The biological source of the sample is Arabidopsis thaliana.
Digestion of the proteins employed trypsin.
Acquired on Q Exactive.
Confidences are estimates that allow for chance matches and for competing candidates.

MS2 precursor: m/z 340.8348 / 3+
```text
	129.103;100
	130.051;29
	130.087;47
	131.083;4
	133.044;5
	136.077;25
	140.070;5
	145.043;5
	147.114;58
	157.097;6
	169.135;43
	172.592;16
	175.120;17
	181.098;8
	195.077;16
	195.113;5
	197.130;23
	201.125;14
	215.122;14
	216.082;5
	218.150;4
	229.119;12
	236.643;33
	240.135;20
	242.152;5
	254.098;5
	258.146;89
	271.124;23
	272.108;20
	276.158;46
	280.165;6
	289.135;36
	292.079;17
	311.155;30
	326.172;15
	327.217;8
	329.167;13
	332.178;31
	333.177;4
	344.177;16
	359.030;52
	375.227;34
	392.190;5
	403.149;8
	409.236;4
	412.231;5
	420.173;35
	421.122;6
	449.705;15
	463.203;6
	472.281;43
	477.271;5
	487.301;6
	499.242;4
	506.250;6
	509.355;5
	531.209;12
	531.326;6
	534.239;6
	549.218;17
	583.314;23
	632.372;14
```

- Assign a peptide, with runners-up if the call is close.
  - KC[Carbamidomethyl]MEPVEK (confidence 99%)

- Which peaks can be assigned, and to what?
  147.114 is y1, 276.158 is y2, 375.227 is y3, 472.281 is y4, 236.643 is y4++, 289.135 is b2, 420.173 is b3, 549.218 is b4, 129.103 is y1-H2O, 130.087 is y1-NH3, 258.146 is y2-H2O, 583.314 is y5-H2O, 271.124 is b2-H2O, 272.108 is b2-NH3, 403.149 is b3-NH3, 531.209 is b4-H2O, 169.135 is internal PV-CO, 197.130 is internal PV, 201.125 is internal VE-CO, 229.119 is internal VE, 292.079 is internal C[Carbamidomethyl]M, 326.172 is internal EPV, 421.122 is internal C[Carbamidomethyl]ME, 133.044 is imm(C(cam))

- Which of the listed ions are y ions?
  y1, y2, y3 and y4.

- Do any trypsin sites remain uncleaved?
  No cut occurred after K1, so the count is 1.